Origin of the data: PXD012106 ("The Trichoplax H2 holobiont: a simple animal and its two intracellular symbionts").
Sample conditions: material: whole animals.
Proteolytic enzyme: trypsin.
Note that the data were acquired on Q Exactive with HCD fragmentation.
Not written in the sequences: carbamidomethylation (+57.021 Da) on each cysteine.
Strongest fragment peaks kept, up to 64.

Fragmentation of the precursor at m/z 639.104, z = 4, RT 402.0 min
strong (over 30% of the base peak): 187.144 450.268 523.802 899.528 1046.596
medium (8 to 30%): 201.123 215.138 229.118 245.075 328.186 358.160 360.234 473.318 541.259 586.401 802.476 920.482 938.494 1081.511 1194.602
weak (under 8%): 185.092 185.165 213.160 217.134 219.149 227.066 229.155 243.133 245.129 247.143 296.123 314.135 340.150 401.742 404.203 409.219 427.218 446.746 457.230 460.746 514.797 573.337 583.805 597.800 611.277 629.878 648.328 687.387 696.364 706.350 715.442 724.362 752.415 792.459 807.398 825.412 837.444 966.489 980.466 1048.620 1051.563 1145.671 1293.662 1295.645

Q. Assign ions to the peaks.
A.
360.234 y3 +GKR
473.318 y4 +I
586.401 y5 +I
715.442 y6 +E
802.476 y7 +S
401.742 y7²⁺
899.528 y8 +P
450.268 y8²⁺
1046.596 y9 +F
523.802 y9²⁺
1145.671 y10 +V
573.337 y10²⁺
629.878 y11²⁺ +L
687.387 y12²⁺ +D
215.138 b2 +TL
825.412 b8
938.494 b9 +I
1295.645 b12 +LED
648.328 b12²⁺
514.797 y9-H2O²⁺
807.398 b8-H2O
404.203 b8-H2O²⁺
920.482 b9-H2O
460.746 b9-H2O²⁺
187.144 a2
185.092 internal PS
185.165 internal LV-CO
201.123 internal SI
213.160 internal LV
217.134 internal FP-CO
219.149 internal VF-CO
227.066 internal ED-H2O
229.118 internal DL
243.133 internal LE
245.075 internal ED
245.129 internal FP
247.143 internal VF
296.123 internal PSE-H2O
314.135 internal PSE
328.186 internal DLV
340.150 internal LED-H2O
358.160 internal LED
409.219 internal TAVH
427.218 internal PSEI
457.230 internal EDLV

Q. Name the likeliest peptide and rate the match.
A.
  TLTAVHDSILEDLVFPSEIIGKR (confidence 0.99)

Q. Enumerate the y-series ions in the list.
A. y3, y4, y5, y6, y7, y8, y9, y10, y11 and y12.

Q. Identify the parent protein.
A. 40S ribosomal protein S7 (TRIADDRAFT_63335, B3S2P5, Trichoplax adhaerens), residues 119 to 141.